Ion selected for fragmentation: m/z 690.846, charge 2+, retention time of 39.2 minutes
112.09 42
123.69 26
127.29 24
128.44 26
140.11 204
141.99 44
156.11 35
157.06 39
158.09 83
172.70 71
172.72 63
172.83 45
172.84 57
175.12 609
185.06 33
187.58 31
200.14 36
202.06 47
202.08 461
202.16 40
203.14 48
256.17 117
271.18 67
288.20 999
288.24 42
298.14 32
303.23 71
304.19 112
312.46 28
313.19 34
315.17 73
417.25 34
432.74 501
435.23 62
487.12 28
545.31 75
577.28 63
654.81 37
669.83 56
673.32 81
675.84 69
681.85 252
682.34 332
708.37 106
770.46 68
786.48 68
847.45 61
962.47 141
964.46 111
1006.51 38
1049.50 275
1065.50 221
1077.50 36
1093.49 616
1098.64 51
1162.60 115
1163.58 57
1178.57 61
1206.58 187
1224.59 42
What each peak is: 175.12 y1, 288.20 y2, 417.25 y3, 545.31 y4, 708.37 y5, 432.74 y6 2+, 202.08 b2, 315.17 b3, 673.32 b6, 964.46 b8, 1093.49 b9, 1206.58 b10, 158.09 y1-NH3, 271.18 y2-NH3, 847.45 y6-NH3, 962.47 y7-NH3, 1049.50 y8-NH3, 1162.60 y9-NH3, 185.06 b2-NH3, 298.14 b3-NH3, 1065.50 a9, 681.85 parent-H2O 2+, 682.34 parent-NH3 2+, 577.28 int. RYQE, 112.09 immonium R-NH3
Suggested sequence: SNLSDRYQELR 0.99
Backbone bonds with an ion: 8 of 10
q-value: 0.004
Protein match: Vacuolar protein sorting-associated protein 37C (VPS37C, A5D8V6)
Neutral mass: 1379.677 Da

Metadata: organism=Homo sapiens. Conditions of this sample: strain: U2OS; material: cells (histone gel bands from total extract). Peptides were generated by digestion with trypsin. Spectra were acquired by HCD fragmentation; the instrument was Q Exactive HF.